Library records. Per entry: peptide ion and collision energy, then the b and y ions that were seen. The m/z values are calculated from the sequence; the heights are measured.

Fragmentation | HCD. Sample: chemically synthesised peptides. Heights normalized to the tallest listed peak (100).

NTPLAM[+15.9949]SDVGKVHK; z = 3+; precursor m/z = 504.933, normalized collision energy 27
(147.11,3)[y1]  (216.10,16)[b2]  (284.17,2)[y2]  (334.22,2)[y6(2+)]  (391.73,1)[y7(2+)]  (544.28,9)[y10(2+)]  (568.36,3)[y5]  (600.82,5)[y11(2+)]  (649.35,100)[y12(2+)]  (667.42,2)[y6]
(683.84,2)[b13(2+)]  (782.45,4)[y7]  (869.48,2)[y8]  (1016.52,1)[y9]  (1087.56,2)[y10]

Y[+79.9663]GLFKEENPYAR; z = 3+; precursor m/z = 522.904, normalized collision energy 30
(175.12,7)[y1]  (246.16,13)[y2]  (253.64,46)[y4(2+)]  (301.06,12)[b2]  (409.22,25)[y3]  (414.14,16)[b3]  (503.75,16)[y8(2+)]  (506.27,100)[y4]  (561.21,4)[b4]  (577.29,18)[y9(2+)]
(620.32,17)[y5]  (633.83,2)[y10(2+)]  (662.34,11)[y11(2+)]  (689.31,2)[b5]  (749.36,5)[y6]  (818.35,13)[b6]  (878.40,14)[y7]  (947.39,20)[b7]  (1061.43,11)[b8]

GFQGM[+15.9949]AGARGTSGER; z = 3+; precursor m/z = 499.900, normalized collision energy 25
(175.12,1)[y1]  (205.10,15)[b2]  (333.16,4)[b3]  (417.21,2)[y8(2+)]  (445.73,10)[y9(2+)]  (448.22,1)[y4]  (481.24,10)[y10(2+)]  (554.76,6)[y11(2+)]  (583.27,100)[y12(2+)]  (606.28,2)[y6]
(647.30,90)[y13(2+)]

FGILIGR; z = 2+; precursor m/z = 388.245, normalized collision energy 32
(175.12,34)[y1]  (205.10,18)[b2]  (232.14,17)[y2]  (318.18,11)[b3]  (345.22,49)[y3]  (458.31,100)[y4]  (571.39,24)[y5]  (628.41,79)[y6]

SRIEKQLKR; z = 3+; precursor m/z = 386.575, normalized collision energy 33
(175.12,61)[y1]  (208.65,4)[y3(2+)]  (244.14,34)[b2]  (272.68,3)[y4(2+)]  (303.21,39)[y2]  (307.68,4)[b5(2+)]  (336.73,10)[y5(2+)]  (357.22,20)[b3]  (371.71,22)[b6(2+)]  (401.25,2)[y6(2+)]
(416.30,100)[y3]  (428.26,3)[b7(2+)]  (457.79,4)[y7(2+)]  (486.27,76)[b4]  (492.30,4)[b8(2+)]  (544.36,57)[y4]  (614.36,66)[b5]  (672.45,9)[y5]  (742.42,7)[b6]  (801.49,2)[y6]
(855.50,2)[b7]

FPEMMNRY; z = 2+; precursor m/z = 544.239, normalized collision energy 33
(182.08,9)[y1]  (245.13,12)[b2]  (338.18,3)[y2]  (374.17,7)[b3]  (452.23,12)[y3]  (470.70,100)[y7(2+)]  (505.21,2)[b4]  (583.27,32)[y4]  (714.31,89)[y5]  (843.35,100)[y6]
(940.40,38)[y7]

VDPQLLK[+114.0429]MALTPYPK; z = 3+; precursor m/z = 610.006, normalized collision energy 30
(147.11,4)[y1]  (215.10,43)[b2]  (244.17,46)[y2]  (252.64,2)[y4(2+)]  (303.17,2)[y5(2+)]  (407.23,7)[y3]  (440.21,3)[b4]  (460.75,3)[y8(2+)]  (504.28,49)[y4]  (553.30,12)[b5]
(581.82,20)[y9(2+)]  (605.33,43)[y5]  (638.36,8)[y10(2+)]  (666.38,14)[b6]  (694.90,6)[y11(2+)]  (718.41,45)[y6]  (789.45,43)[y7]  (807.46,100)[y13(2+)]  (864.97,6)[y14(2+)]  (908.52,2)[b7]
(920.49,34)[y8]  (1162.63,8)[y9]  (1275.71,5)[y10]  (1388.80,5)[y11]

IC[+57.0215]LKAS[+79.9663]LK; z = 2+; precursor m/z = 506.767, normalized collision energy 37
(147.11,100)[y1]  (260.20,17)[y2]  (274.12,98)[b2]  (377.17,5)[b6(2+)]  (387.21,8)[b3]  (427.20,3)[y3]  (450.22,8)[y7(2+)]  (498.23,4)[y4]  (626.33,10)[y5]  (739.41,14)[y6]
(899.44,6)[y7]